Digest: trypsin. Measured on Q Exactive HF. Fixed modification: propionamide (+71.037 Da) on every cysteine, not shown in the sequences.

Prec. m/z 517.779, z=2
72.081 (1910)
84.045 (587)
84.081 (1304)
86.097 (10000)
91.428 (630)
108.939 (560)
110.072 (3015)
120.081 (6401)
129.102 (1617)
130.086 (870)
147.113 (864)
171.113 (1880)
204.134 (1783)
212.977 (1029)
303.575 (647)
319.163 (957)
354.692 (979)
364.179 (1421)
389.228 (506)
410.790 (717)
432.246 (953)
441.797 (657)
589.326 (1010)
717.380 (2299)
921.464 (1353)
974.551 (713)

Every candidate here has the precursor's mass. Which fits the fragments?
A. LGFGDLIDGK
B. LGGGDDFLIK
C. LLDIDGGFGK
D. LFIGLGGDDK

A

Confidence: almost certain
Peak annotations: {"84.081": "imm(K-NH3)", "86.097": "imm(L/I)", "120.081": "imm(F)", "129.102": "y(1)-H2O", "130.086": "y(1)-NH3", "147.113": "y(1)", "171.113": "b(2)", "204.134": "y(2)", "319.163": "y(3)", "432.246": "y(4)", "717.380": "y(7)", "921.464": "y(9)"}